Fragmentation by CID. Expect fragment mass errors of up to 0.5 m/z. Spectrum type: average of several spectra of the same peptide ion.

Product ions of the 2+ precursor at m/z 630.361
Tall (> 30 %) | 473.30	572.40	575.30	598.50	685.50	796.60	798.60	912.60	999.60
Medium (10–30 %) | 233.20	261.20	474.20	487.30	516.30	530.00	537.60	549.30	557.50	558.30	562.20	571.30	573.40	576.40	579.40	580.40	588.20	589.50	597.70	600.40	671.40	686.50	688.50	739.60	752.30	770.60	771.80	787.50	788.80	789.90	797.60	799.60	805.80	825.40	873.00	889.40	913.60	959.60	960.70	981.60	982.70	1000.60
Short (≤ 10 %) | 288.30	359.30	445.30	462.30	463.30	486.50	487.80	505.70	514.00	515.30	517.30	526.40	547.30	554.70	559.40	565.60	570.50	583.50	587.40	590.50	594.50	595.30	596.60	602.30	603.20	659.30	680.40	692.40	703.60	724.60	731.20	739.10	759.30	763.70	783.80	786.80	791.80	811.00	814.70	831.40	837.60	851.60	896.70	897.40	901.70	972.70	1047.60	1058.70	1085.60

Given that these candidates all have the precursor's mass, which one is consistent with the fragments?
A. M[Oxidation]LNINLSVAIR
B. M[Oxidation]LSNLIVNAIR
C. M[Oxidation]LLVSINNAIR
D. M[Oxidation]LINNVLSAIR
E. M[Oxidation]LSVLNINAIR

Candidate B: M[Oxidation]LSNLIVNAIR.

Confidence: 99%
Matched peaks: 288.30 (y2); 359.30 (y3); 473.30 (y4); 572.40 (y5); 685.50 (y6); 798.60 (y7); 912.60 (y8); 999.60 (y9); 261.20 (b2); 462.30 (b4); 575.30 (b5); 688.50 (b6); 787.50 (b7); 901.70 (b8); 1085.60 (b10); 981.60 (y9-H2O); 445.30 (b4-NH3); 558.30 (b5-NH3); 671.40 (b6-NH3); 233.20 (a2); 474.20 (y4 13C); 559.40 (b5-NH3 13C); 573.40 (y5 13C); 576.40 (b5 13C); 686.50 (y6 13C); 799.60 (y7 13C); 913.60 (y8 13C); 1000.60 (y9 13C)